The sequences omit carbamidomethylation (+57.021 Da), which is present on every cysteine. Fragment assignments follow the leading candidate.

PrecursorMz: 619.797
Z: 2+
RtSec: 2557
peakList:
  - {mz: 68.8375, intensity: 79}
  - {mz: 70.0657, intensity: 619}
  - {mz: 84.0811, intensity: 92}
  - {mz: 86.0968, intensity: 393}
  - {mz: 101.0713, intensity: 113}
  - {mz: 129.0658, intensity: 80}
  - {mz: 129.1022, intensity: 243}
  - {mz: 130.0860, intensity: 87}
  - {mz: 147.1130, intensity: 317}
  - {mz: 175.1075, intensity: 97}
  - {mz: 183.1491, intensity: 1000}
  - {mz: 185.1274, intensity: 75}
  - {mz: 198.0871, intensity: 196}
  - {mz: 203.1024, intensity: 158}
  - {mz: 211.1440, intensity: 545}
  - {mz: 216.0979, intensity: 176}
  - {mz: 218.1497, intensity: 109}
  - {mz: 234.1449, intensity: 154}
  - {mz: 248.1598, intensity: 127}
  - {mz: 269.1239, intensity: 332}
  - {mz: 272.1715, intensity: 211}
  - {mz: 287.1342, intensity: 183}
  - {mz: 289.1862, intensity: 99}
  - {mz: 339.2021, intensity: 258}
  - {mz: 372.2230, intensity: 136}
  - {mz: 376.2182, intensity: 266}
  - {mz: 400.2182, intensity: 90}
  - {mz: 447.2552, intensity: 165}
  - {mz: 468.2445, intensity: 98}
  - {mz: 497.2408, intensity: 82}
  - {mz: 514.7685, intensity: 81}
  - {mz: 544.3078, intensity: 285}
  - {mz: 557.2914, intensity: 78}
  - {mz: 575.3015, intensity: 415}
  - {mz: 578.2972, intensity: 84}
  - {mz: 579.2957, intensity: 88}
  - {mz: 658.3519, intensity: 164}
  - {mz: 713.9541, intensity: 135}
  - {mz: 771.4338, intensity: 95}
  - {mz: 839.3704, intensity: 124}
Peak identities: 147.1130 is y1 | 218.1497 is y2 | 289.1862 is y3 | 376.2182 is y4 | 447.2552 is y5 | 578.2972 is y6 | 839.3704 is y8 | 129.0658 is b2 | 216.0979 is b3 | 287.1342 is b4 | 400.2182 is b5 | 129.1022 is y1-H2O | 130.0860 is y1-NH3 | 198.0871 is b3-H2O | 269.1239 is b4-H2O | 101.0713 is a2 | 372.2230 is a5 | 84.0811 is imm K-NH3 | 86.0968 is imm L/I
Peptide: AGSALNM[Oxidation]MASAAK (fairly high, 95%)
Chemical formula: C49H87N15O18S2
Share of listed intensity explained: 40%
Bond coverage: 10 of 12
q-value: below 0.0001
Measured neutral mass: 1237.579 Da

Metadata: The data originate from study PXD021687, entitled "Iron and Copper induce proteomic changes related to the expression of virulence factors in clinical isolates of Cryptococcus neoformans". The sample was taken from Cryptococcus neoformans VNI. Sample details: strain: clinical isolate 2807 (VNI); material: cytoplasmic protein extract of yeast cells; medium: minimal medium. The peptides come from proteins digested with trypsin. The instrument in this experiment was Q Exactive HF.